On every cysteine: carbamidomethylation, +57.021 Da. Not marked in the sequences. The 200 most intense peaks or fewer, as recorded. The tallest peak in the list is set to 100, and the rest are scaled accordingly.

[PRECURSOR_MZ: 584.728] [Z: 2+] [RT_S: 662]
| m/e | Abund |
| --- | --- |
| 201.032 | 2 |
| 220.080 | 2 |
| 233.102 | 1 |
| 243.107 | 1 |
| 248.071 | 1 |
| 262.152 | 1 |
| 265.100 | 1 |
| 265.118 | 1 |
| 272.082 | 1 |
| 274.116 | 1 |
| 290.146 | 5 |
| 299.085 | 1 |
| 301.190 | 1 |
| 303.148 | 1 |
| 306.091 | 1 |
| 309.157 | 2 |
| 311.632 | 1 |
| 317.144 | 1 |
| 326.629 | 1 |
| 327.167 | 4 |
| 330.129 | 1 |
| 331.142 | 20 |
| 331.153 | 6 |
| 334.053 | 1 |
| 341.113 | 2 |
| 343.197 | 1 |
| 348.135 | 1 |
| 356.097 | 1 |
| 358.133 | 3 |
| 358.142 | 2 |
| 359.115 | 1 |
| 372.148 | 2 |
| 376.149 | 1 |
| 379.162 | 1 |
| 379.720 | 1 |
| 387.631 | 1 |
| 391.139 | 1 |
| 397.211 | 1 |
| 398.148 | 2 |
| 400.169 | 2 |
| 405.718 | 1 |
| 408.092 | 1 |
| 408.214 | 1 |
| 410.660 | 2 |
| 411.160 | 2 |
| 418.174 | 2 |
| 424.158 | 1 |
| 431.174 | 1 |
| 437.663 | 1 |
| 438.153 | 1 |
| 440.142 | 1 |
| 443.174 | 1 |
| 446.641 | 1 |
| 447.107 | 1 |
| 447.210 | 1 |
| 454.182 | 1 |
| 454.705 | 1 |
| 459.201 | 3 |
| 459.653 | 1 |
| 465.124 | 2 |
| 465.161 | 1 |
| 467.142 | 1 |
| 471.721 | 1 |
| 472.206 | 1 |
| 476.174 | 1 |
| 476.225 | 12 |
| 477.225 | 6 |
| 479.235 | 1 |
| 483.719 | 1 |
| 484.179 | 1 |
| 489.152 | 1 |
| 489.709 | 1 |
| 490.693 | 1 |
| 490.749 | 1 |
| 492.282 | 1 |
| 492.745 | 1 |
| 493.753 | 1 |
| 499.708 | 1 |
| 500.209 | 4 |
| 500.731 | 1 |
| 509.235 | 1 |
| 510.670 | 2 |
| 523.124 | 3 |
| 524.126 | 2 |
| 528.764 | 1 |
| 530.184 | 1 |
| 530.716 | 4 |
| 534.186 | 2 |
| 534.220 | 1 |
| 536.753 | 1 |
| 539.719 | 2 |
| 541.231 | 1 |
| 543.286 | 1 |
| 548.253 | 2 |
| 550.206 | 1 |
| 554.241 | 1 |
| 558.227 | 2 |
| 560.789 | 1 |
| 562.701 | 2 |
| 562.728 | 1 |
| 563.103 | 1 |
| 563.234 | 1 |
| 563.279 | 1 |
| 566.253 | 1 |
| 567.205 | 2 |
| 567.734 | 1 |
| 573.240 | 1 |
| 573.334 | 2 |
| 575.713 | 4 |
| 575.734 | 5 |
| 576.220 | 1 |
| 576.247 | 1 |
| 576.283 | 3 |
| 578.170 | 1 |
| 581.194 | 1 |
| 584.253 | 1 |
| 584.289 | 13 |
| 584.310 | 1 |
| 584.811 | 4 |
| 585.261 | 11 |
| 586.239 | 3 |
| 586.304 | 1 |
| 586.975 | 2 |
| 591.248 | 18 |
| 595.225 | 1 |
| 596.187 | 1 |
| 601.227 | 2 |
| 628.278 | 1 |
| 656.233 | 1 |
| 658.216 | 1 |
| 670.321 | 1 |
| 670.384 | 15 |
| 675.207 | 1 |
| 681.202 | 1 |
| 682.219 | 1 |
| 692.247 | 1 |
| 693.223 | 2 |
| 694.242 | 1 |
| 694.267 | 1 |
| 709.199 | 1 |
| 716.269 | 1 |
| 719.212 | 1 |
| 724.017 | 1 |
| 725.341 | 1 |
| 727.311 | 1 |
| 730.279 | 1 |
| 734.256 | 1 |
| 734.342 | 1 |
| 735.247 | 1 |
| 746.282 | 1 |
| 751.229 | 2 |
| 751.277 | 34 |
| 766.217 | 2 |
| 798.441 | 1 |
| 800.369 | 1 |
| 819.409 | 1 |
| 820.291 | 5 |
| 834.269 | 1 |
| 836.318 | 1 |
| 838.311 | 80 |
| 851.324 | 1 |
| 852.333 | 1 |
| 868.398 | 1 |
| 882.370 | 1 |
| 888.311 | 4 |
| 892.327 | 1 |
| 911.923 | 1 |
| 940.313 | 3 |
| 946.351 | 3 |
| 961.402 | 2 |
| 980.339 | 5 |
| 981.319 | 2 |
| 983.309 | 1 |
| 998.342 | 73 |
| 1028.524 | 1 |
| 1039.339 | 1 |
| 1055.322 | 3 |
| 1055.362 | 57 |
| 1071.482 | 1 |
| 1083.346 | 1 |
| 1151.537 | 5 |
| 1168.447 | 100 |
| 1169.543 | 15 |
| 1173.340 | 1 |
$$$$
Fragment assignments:
ion	m/z
y2 +DR	290.146
y3 +W	476.225
y4 +D	591.248
y5 +C	751.277
y6 +S	838.311
y7 +C	998.342
y8 +G	1055.362
b3 +LGC	331.142
b4 +S	418.174
b6 +CD	693.223
y3-NH3	459.201
y4-H2O	573.240
y5-NH3	734.256
y7-H2O	980.339
y7-NH3	981.319
a3	303.148
p	1168.447
int. CS	248.071
int. CSCD	523.124
y3 iso1	477.225
Rank 1: LGCSCDWDR, 0.99
Modifications: only the fixed ones
Elemental formula: C46H69N15O17S2
Cleavages seen: 7 of 8
Protein: Valine--tRNA ligase (valS, B2UMS7)
Position in protein: 135-143

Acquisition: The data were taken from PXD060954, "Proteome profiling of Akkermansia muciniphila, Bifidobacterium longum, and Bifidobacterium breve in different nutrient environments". Sample organism: Akkermansia muciniphila ATCC BAA-835. Digestion of the proteins employed trypsin. The experiment used timsTOF Pro as its mass spectrometer.